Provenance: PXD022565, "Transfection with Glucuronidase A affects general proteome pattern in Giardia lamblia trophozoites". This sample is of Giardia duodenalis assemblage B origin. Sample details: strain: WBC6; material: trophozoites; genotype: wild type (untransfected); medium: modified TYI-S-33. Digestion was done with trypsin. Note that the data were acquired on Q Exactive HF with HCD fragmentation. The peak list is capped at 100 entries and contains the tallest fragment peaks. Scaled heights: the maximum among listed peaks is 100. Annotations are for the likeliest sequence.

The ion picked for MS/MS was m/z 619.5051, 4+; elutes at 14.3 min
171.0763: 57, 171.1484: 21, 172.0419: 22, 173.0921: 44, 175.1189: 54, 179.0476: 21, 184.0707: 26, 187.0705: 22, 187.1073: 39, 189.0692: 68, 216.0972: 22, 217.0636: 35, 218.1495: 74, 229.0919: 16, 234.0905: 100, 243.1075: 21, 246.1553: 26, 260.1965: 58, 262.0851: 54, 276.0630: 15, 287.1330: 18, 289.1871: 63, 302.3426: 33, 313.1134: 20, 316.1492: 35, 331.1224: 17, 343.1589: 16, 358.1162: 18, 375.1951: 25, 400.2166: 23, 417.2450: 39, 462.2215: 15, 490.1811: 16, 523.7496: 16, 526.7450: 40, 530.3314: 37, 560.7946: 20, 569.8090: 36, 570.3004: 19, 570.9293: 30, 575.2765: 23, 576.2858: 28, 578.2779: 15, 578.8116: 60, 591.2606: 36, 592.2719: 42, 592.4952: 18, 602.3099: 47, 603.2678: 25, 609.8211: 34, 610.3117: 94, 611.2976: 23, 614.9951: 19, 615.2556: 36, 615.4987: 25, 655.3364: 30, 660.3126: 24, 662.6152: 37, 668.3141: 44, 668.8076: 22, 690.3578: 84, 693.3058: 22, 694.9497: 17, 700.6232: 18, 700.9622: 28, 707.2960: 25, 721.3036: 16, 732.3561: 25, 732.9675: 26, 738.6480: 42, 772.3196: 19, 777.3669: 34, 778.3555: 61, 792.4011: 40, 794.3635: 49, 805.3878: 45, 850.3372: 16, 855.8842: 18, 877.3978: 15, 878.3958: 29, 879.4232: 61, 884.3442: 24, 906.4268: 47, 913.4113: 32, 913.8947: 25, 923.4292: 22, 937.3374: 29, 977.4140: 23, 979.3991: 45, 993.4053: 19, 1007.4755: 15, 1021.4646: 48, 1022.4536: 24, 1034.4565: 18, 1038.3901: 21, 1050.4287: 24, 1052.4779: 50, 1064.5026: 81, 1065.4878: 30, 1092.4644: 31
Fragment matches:
218.1495 y2 +AK
289.1871 y3 +A
417.2450 y4 +Q
530.3314 y5 +L
690.3578 y6 +C[Carbamidomethyl]
805.3878 y7 +D
906.4268 y8 +T
1021.4646 y9 +D
575.2765 y10++ +K
668.3141 y12++ +GE
732.3561 y13++ +K
855.8842 y15++ +SC[Carbamidomethyl]
570.9293 y15+++
913.4113 y16++ +D
993.4053 y17++ +C[Carbamidomethyl]
662.6152 y17+++
1050.4287 y18++ +N
700.6232 y18+++
738.6480 y19+++ +N
772.3196 y20+++ +T
262.0851 b2 +C[Carbamidomethyl]T
490.1811 b4 +NN
400.2166 y4-NH3
358.1162 b3-H2O
234.0905 a2
614.9951 prec-H2O++++
615.2556 prec-NH3++++
700.9622 y18+++ isotope
Sequence: C[Carbamidomethyl]TNNC[Carbamidomethyl]DSC[Carbamidomethyl]KGEKDTDC[Carbamidomethyl]LQAAK (0.99)
Modifications: carbamidomethylation on C1, carbamidomethylation on C5, carbamidomethylation on C8 and carbamidomethylation on C16
Chemical formula: C93H155N31O40S4
Calculated mass: 2473.9930 Da
Error: -0.7 ppm
Explained intensity: 32%
Bond coverage: 17 of 20
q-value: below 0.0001
Measured neutral mass: 2473.991 Da
Order not fixed by the main ion series: S7-C8, G10-E11, A20-K21
Apparently also in the isolation window: SVEMHHEELK, 2+, precursor 619.79. Ions: b2 187.1073, y2 260.1965, b3 316.1492, y5 655.3364, b6 721.3036, y6 792.4011, y8 1052.4779